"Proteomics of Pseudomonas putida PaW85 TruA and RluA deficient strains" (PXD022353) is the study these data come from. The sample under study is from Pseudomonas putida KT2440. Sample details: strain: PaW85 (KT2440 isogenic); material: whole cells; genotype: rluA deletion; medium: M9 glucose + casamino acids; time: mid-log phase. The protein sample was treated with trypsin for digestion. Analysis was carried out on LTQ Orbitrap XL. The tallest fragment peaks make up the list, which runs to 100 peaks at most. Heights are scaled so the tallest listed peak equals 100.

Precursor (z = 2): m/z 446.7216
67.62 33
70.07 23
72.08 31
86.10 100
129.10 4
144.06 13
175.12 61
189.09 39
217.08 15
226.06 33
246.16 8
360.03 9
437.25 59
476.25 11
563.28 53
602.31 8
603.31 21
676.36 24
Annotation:
86.10 → imm(L/I)
175.12 → y1
189.09 → a2
217.08 → b2
246.16 → y2
476.25 → y4
563.28 → y5
676.36 → y6
Suggested sequence: DTLSTEAR
Est. probability: 0.99
Mods: none; Share of listed intensity explained: 57%; Bonds covered: 5 of 7; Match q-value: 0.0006; From protein: Bifunctional purine biosynthesis protein PurH (purH, Q88DK3); Location: 203-210; Protein's organism: Pseudomonas putida; Residues the ladder does not order: D1-T2, T5-E6